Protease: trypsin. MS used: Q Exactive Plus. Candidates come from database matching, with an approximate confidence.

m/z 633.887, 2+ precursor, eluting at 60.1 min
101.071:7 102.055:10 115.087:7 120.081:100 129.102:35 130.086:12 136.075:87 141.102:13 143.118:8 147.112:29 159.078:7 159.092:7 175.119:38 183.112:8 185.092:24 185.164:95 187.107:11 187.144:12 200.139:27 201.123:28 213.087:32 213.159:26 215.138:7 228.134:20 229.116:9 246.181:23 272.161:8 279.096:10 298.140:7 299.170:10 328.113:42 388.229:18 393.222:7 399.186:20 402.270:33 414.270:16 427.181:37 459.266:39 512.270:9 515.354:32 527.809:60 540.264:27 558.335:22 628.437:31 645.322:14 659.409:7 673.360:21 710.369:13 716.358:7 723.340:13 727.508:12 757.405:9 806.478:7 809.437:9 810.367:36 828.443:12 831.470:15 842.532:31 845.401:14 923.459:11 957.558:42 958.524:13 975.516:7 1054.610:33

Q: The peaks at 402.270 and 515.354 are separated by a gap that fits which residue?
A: A gap of 113.084 fits leucine or isoleucine (L/I), residue mass 113.084.

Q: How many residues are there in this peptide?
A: 12 residues long.

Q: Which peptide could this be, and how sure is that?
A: {"LVPDDVIIGVVK": "99%"}

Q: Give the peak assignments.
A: y1-H2O at 129.102; y1-NH3 at 130.086; y1 at 147.112; a2 at 185.164; b2 at 213.159; y2 at 246.181; internal PDD at 328.113; y4 at 402.270; internal VPDD at 427.181; a5 at 512.270; y5 at 515.354; y10(2+) at 527.809; b5 at 540.264; y6 at 628.437; y7 at 727.508; y8 at 842.532; y9 at 957.558; y10 at 1054.610